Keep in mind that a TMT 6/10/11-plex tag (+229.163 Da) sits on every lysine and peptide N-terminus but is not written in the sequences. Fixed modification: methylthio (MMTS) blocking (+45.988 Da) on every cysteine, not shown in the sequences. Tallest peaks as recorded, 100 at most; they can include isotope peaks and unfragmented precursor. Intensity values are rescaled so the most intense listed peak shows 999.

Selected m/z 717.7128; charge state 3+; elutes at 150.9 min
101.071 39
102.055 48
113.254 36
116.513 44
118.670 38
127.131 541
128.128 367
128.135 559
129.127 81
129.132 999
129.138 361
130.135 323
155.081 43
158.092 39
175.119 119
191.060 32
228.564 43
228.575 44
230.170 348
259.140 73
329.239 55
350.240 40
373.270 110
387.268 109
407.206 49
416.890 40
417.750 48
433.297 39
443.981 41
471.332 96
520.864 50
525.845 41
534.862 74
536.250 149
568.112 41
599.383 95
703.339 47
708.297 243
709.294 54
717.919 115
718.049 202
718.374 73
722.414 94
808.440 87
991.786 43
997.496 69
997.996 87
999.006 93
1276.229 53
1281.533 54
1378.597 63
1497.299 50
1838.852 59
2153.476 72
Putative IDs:
1. VSKPVVEMDGDEMTR (99%)
Chemical formula: C85[13C]8H157N21[15N]2O30S2 | Error: +2.3 ppm | Matched intensity: 73% | Bonds covered: 9 of 14 | Source protein: Isocitrate dehydrogenase [NADP] (IDH2, A0A5F9DQ55) | Location: 64-78 | Stretches of unproven order: S2-K3, M8-D9, G10-D11, M13-T14
Annotation: {"102.055": "immonium E", "127.131": "tag reporter", "128.128": "tag reporter", "128.135": "tag reporter", "129.127": "tag reporter", "129.132": "tag reporter", "129.138": "tag reporter", "130.135": "tag reporter", "158.092": "y1-17", "175.119": "y1", "230.170": "tag ion", "259.140": "y2-17", "329.239": "b1", "387.268": "b3(2+)", "407.206": "y3", "534.862": "b6(2+)", "536.250": "y4", "599.383": "b7(2+)", "708.297": "y6", "709.294": "y6 iso1", "722.414": "b9(2+)", "808.440": "b11(2+)", "1281.533": "y11", "1378.597": "y12"}

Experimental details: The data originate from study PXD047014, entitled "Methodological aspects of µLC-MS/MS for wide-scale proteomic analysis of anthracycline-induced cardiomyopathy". Species: Oryctolagus cuniculus. The sample: strain: New Zealand White; material: left ventricular myocardium; tmt channels: daunorubicin-treated and saline control, 3 animals each. The digestion used trypsin. Spectra were acquired by HCD fragmentation; the instrument was Q Exactive.